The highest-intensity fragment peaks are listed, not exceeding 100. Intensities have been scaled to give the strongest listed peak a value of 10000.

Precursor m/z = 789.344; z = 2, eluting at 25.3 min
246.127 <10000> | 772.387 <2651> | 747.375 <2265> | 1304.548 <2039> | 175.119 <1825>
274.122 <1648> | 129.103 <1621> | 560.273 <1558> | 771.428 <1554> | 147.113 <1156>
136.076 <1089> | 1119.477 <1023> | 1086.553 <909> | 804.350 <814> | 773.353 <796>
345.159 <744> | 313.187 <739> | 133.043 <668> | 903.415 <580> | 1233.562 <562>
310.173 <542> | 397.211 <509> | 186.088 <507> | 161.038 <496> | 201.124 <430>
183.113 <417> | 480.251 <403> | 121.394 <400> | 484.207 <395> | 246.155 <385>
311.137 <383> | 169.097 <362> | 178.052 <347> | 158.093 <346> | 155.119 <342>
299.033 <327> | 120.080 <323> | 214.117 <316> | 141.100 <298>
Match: C[Carbamidomethyl]IANSEVEDYSYK
Estimated probability: 99%
Formula: C67H100N16O26S
Share of listed intensity explained: 59%
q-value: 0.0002
Source protein: Apoptosis-inducing factor 1, mitochondrial (LOC412212, A0A7M7GQU6)
Taxon: Apis mellifera
Neutral mass: 1576.673 Da
Stretches of unproven order: C1-I2, S5-E6, E8-D9
Identified fragments:
- y1, 147.113
- y2, 310.173
- y3, 397.211
- y4, 560.273
- y6, 804.350
- y7, 903.415
- y9, 1119.477
- y11, 1304.548
- b2, 274.122
- b3, 345.159
- y1-H2O, 129.103
- a1, 133.043
- a2, 246.127
- int AN-CO, 158.093
- int AN, 186.088
- imm Y, 136.076

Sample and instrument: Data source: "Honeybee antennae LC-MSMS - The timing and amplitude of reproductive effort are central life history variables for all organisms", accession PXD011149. The origin of the sample is Apis mellifera. Cleaved with trypsin. Acquisition was done on Q Exactive.